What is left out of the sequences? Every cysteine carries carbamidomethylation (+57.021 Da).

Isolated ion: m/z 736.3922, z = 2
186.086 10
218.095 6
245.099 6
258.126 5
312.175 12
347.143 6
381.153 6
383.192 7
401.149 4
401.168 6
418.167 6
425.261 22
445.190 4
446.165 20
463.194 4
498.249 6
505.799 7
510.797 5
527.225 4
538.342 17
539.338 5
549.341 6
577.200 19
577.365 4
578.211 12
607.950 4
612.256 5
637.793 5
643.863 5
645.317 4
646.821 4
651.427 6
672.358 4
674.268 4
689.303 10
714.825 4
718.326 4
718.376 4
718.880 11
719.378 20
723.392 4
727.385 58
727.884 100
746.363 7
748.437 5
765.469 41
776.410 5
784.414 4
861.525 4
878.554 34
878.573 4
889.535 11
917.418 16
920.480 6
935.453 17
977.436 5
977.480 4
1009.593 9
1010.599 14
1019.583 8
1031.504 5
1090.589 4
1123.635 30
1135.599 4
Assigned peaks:
312.175: y2
425.261: y3
538.342: y4
651.427: y5
765.469: y6
878.554: y7
1009.593: y8
1123.635: y9
643.863: y10++
672.358: y11++
186.086: b2
463.194: b4
748.437: y6-NH3
861.525: y7-NH3
446.165: b4-NH3
577.200: b5-NH3
689.303: b6-H2O
917.418: b8-NH3
727.385: p-H2O++
727.884: p-NH3++
Peptide: QGYNMLNLLIHR
Match probability: 0.99
Chemical formula: C65H106N20O17S | Calculated monoisotopic mass: 1470.7766 Da | Precursor mass error: -4.6 ppm | Explained intensity: 61% | Bond coverage: 10 of 11 | From protein: Pre-mRNA-processing-splicing factor 8 (PRPF8, Q6P2Q9) | Residues: 499-510 | Taxon: Homo sapiens | Precursor neutral mass: 1470.770 Da | Order not shown by the fragments: H11-R12

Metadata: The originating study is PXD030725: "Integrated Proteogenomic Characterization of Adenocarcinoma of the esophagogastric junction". The analysed material came from Homo sapiens. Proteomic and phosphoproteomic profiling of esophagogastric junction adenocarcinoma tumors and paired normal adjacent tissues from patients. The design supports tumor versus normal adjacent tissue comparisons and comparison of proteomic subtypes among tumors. Sample details: material: esophagogastric junction tissue. Protease: trypsin. Run on autoflex.